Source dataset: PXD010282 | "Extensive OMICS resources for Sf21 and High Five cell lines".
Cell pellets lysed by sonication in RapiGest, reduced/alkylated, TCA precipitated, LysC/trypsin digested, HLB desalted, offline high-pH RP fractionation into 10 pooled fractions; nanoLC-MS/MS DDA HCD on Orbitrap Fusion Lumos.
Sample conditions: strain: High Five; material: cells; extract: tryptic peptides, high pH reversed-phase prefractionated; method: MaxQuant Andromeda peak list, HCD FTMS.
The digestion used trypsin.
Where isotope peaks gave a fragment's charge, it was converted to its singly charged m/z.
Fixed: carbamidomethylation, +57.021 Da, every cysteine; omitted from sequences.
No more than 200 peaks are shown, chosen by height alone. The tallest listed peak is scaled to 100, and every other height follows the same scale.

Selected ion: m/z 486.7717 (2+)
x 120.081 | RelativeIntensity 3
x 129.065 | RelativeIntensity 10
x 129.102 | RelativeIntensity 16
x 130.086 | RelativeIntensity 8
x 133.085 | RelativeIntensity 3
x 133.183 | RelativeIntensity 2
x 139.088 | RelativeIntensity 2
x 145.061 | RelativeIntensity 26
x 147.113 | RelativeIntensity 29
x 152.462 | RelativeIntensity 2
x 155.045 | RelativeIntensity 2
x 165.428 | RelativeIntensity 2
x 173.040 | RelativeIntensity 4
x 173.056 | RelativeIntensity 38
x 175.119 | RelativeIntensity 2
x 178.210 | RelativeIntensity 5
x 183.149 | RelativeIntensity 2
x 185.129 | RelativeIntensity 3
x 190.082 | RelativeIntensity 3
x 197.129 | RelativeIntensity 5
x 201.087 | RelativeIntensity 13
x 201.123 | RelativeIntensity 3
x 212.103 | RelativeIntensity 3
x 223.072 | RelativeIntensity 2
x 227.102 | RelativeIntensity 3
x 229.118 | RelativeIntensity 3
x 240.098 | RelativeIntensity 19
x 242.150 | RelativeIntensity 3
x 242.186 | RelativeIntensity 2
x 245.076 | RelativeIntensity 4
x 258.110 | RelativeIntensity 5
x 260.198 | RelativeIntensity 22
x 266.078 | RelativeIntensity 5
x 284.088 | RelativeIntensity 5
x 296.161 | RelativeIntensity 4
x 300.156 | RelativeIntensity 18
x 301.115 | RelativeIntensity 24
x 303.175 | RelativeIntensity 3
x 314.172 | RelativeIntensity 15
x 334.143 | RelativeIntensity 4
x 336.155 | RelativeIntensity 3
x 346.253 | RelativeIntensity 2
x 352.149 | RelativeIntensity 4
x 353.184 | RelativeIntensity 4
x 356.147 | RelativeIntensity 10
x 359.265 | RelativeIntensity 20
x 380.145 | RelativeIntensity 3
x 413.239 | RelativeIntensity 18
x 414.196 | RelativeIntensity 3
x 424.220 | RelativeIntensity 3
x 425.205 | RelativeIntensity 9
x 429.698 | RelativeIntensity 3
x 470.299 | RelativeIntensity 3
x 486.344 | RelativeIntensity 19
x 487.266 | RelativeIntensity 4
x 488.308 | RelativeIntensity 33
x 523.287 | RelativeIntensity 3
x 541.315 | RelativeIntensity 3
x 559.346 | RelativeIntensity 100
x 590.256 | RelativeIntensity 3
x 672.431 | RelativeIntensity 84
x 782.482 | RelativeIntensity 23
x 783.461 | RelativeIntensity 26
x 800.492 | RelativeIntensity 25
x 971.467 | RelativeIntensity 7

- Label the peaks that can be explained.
  - 147.11: y1 +K
- 260.20: y2 +I
- 359.27: y3 +V
- 559.35: y5 +AE
- 672.43: y6 +L
- 800.49: y7 +Q
- 173.06: b1 +[Carbamyl]-E
- 301.12: b2 +Q
- 414.20: b3 +L
- 129.10: y1-H2O
- 130.09: y1-NH3
- 242.19: y2-H2O
- 470.30: y4-H2O
- 782.48: y7-H2O
- 783.46: y7-NH3
- 284.09: b2-NH3
- 145.06: a1
- 185.13: internal-LA
- 201.09: internal-AE
- 201.12: internal-EV-CO
- 229.12: internal-EV
- 242.15: internal-QL
- 296.16: internal-LAE-H2O
- 300.16: internal-AEV
- 314.17: internal-LAE
- 413.24: internal-LAEV

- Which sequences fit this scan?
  {"[Carbamyl]-EQLAEVIK": "90%"}

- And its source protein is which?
  Proteasome subunit alpha type (LOC118279178, A0A2H1VS21, Spodoptera frugiperda), residues 233 to 240; the same sequence is also encoded elsewhere (other genes: 1).

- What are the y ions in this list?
  y1, y2, y3, y5, y6 and y7.

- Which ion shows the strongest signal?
  Ion: y5. m/z: 559.346. Corresponds to the last 5 residues (AEVIK), charge 1+.

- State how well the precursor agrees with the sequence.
  Error in ppm: +0.1 (calculated m/z 486.7717).